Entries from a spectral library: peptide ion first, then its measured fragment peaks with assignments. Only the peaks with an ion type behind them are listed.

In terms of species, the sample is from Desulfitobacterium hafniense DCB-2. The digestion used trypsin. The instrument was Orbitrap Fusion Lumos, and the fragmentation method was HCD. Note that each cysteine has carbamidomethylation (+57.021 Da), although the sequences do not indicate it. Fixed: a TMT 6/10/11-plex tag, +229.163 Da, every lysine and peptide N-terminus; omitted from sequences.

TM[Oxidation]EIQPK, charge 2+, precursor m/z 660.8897
230.172 (27) [cleaved tag]
303.226 (9) [a1]
331.221 (9) [b1]
376.280 (7) [y1]
414.260 (4) [b2-CH4SO]
473.334 (55) [y2]
543.304 (21) [b3-CH4SO]
583.383 (4) [y3-H2O]
584.367 (7) [y3-NH3]
601.394 (7) [y3]
607.303 (5) [b3]
628.892 (100) [precursor-CH4SO^2]
656.390 (13) [b4-CH4SO]
714.480 (5) [y4]
720.389 (3) [b4]
784.450 (24) [b5-CH4SO]
843.524 (3) [y5]
848.449 (4) [b5]
926.562 (6) [y6-CH4SO]
Match confidence: confident, 99%

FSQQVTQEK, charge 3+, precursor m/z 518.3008
101.072 (16) [imm. Q]
230.116 (8) [int. TQ]
230.172 (54) [cleaved tag]
308.190 (9) [y3-H2O^2]
376.280 (79) [y1]
377.243 (28) [b1]
446.265 (12) [b2-H2O]
464.276 (45) [b2]
487.313 (9) [y2-H2O]
505.324 (66) [y2]
564.340 (19) [a3]
574.325 (9) [b3-H2O]
592.335 (83) [b3]
616.357 (27) [y3-NH3]
633.383 (43) [y3]
692.400 (29) [a4]
720.395 (100) [b4]
734.432 (68) [y4]
819.464 (13) [b5]
833.501 (7) [y5]
Match confidence: confident, 99%

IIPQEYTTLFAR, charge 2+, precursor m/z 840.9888
136.077 (8) [imm. Y]
175.120 (16) [y1]
226.120 (10) [int. PQ]
230.172 (80) [cleaved tag]
315.262 (41) [a1]
343.257 (85) [b1]
355.164 (22) [int. PQE]
376.201 (4) [y3-NH3]
393.226 (4) [y3]
428.347 (10) [a2]
456.342 (54) [b2]
518.228 (6) [int. PQEY]
619.277 (5) [int. PQEYT]
681.456 (6) [b4]
810.498 (15) [b5]
871.472 (11) [y7]
973.561 (4) [b6]
1000.517 (8) [y8]
1128.574 (9) [y9]
1157.649 (4) [b8-H2O]
1207.619 (4) [y10-H2O]
1208.604 (5) [y10-NH3]
1225.628 (100) [y10]
1338.711 (25) [y11]
Match confidence: confident, 99%

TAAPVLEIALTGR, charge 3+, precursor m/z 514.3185
102.056 (5) [imm. E]
157.135 (5) [int. IA-CO]
158.094 (7) [y1-NH3]
169.135 (3) [int. PV-CO]
175.121 (10) [y1]
185.130 (6) [int. IA]
197.130 (5) [int. PV]
215.116 (6) [y2-NH3]
215.141 (12) [int. LT]
230.172 (5) [cleaved tag]
232.143 (7) [y2]
243.136 (13) [int. LE]
314.174 (3) [int. EIA]
316.165 (11) [y3-NH3]
331.221 (5) [b1]
333.191 (17) [y3]
374.264 (3) [a2]
402.259 (18) [b2]
429.250 (3) [y4-NH3]
445.302 (6) [a3]
446.277 (28) [y4]
473.297 (100) [b3]
500.288 (2) [y5-NH3]
517.314 (56) [y5]
570.351 (12) [b4]
630.399 (35) [y6]
641.425 (20) [a5]
669.420 (89) [b5]
741.432 (6) [y7-H2O]
754.510 (3) [a6]
759.443 (29) [y7]
782.505 (21) [b6]
872.528 (15) [y8]
883.553 (3) [a7]
911.548 (28) [b7]
Match confidence: confident, 99%

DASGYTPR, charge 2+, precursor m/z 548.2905
112.088 (9) [imm. R-NH3]
136.077 (43) [imm. Y]
158.094 (20) [y1-NH3]
175.121 (42) [y1]
230.172 (39) [cleaved tag]
255.148 (99) [y2-NH3]
272.174 (34) [y2]
345.201 (61) [b1]
356.196 (11) [y3-NH3]
388.243 (16) [a2]
416.238 (21) [b2]
503.272 (22) [b3]
539.285 (15) [precursor-H2O^2]
560.293 (100) [b4]
593.310 (11) [y5]
680.342 (15) [y6]
695.363 (72) [a5]
723.358 (95) [b5]
751.380 (96) [y7]
796.411 (21) [a6]
806.395 (19) [b6-H2O]
824.406 (46) [b6]
Match confidence: confident, 99%

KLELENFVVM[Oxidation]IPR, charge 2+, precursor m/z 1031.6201
230.172 (60) [cleaved tag]
255.147 (16) [y2-NH3]
272.174 (28) [y2]
587.434 (34) [b1]
593.371 (35) [b6^2]
666.907 (45) [b7^2]
716.441 (42) [b8^2]
765.973 (22) [b9^2]
829.561 (19) [b3]
927.546 (18) [y8-CH4SO]
942.646 (17) [b4]
999.619 (100) [precursor-CH4SO^2]
1169.677 (17) [y10-CH4SO]
1185.734 (21) [b6]
1332.803 (23) [b7]
1431.877 (18) [b8]
Match confidence: confident, 99%